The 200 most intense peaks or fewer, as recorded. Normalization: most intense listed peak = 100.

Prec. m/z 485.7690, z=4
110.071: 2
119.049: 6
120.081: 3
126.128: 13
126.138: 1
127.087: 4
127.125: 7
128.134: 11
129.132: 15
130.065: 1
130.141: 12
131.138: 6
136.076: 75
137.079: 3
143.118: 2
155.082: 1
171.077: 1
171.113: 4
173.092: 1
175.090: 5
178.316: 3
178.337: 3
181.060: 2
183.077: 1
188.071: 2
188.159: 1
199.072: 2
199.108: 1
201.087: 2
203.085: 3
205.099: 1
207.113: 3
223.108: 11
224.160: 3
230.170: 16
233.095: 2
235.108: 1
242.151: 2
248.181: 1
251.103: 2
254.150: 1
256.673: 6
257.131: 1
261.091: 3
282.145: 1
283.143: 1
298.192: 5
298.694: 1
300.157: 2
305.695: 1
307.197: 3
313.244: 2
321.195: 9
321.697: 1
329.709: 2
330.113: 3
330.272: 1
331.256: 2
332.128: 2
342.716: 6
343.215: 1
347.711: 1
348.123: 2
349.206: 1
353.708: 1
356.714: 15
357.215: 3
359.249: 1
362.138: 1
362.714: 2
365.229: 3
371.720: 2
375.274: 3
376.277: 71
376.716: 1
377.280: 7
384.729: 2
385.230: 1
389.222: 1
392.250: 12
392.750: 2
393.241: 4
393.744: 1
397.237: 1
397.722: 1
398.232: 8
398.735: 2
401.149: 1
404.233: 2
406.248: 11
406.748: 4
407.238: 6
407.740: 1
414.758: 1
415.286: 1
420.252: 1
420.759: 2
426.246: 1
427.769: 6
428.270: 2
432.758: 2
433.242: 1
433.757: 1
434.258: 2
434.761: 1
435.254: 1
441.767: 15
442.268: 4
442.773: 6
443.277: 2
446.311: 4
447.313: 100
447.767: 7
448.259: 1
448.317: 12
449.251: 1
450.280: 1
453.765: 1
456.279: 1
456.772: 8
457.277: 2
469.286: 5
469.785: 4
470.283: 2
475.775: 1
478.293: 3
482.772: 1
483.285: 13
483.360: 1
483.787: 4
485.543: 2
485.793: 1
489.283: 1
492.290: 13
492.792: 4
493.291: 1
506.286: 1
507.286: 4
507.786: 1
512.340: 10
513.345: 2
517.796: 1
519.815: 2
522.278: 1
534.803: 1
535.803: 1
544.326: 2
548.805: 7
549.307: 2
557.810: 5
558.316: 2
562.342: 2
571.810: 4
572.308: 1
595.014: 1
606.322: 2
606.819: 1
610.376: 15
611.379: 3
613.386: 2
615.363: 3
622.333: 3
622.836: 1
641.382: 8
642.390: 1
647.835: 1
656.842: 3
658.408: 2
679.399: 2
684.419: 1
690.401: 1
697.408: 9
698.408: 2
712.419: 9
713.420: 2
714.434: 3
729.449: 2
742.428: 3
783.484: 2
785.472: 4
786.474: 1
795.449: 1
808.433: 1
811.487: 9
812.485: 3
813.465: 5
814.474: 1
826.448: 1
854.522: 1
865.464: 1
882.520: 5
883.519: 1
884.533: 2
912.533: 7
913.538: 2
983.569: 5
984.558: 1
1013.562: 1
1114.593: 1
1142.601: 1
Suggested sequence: TPGK[TMT6plex]EAVAMESYAK[TMT6plex]
Confidence: 99%
Modifications: a TMT 6/10/11-plex tag on K4 and a TMT 6/10/11-plex tag on K14
Calculated mass: 1939.0490 Da
Precursor mass error: -1.1 ppm
Explained intensity: 71%
Bond coverage: 11 of 13
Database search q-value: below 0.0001
From protein: T-complex protein 1 subunit beta (CCT2, P78371)
Protein positions: 428-441
Organism: Homo sapiens
Residues the ladder does not order: T1-P2, G3-K4
Fragment matches: 126.128 reporter | 127.087 int(PG-CO) | 127.125 reporter | 128.134 reporter | 129.132 reporter | 130.141 reporter | 131.138 reporter | 136.076 imm Y | 137.079 imm Y iso1 | 155.082 int(PG) | 171.113 a(2) | 173.092 int(EA-CO) | 175.090 int(AM-CO) | 183.077 int(EA-H2O) | 199.108 b(2) | 201.087 int(EA) | 203.085 int(AM) | 207.113 int(YA-CO) | 223.108 int(SY-CO) | 224.160 y(2)^2 | 230.170 cleaved tag | 233.095 int(ME-CO) | 235.108 int(YA) | 242.151 int(AVA) | 251.103 int(SY) | 261.091 int(ME) | 282.145 int(EAV-H2O) | 298.192 b(4)-H2O^2 | 298.694 b(4)-H2O^2 iso1 | 300.157 int(EAV) | 305.695 y(3)^2 | 307.197 b(4)^2 | 330.113 int(MES-H2O) | 332.128 int(AME) | 348.123 int(MES) | 349.206 y(4)^2 | 359.249 y(1)-NH3 | 362.714 b(5)-H2O^2 | 371.720 b(5)^2 | 376.277 y(1) | 377.280 y(1) iso1 | 398.232 b(6)-H2O^2 | 398.735 b(6)-H2O^2 iso1 | 407.238 b(6)^2 | 407.740 b(6)^2 iso1 | 415.286 int(GK[TMT6plex]) | 447.313 y(2) | 447.767 b(7)-H2O^2 | 448.259 b(7)-NH3^2 | 448.317 y(2) iso1 | 456.772 b(7)^2 | 457.277 b(7)^2 iso1 | 483.285 b(8)-H2O^2 | 483.787 b(8)-H2O^2 iso1 | 492.290 b(8)^2 | 492.792 b(8)^2 iso1 | 493.291 b(8)^2 iso2 | 512.340 int(PGK[TMT6plex]) | 513.345 int(PGK[TMT6plex]) iso1 | 544.326 int(GK[TMT6plex]E) | 548.805 b(9)-H2O^2 | 549.307 b(9)-H2O^2 iso1 | 557.810 b(9)^2 | 558.316 b(9)^2 iso1 | 610.376 y(3) | 611.379 y(3) iso1 | 613.386 b(4) | 615.363 int(GK[TMT6plex]EA) | 622.333 b(10)^2 | 622.836 b(10)^2 iso1 | 641.382 int(PGK[TMT6plex]E) | 642.390 int(PGK[TMT6plex]E) iso1 | 656.842 b(11)-H2O^2 | 679.399 y(4)-H2O | 697.408 y(4) | 698.408 y(4) iso1 | 712.419 int(PGK[TMT6plex]EA) | 713.420 int(PGK[TMT6plex]EA) iso1 | 714.434 a(5) | 742.428 b(5) | 785.472 a(6) | 786.474 a(6) iso1 | 808.433 y(5)-H2O | 811.487 int(PGK[TMT6plex]EAV) | 812.485 int(PGK[TMT6plex]EAV) iso1 | 813.465 b(6) | 814.474 b(6) iso1 | 826.448 y(5) | 912.533 b(7) | 913.538 b(7) iso1 | 983.569 b(8)

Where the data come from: Sample source (organism): Homo sapiens. Sample conditions: material: cultured cells. The sample was digested using trypsin. Instrument = Orbitrap Fusion Lumos; fragmentation = HCD.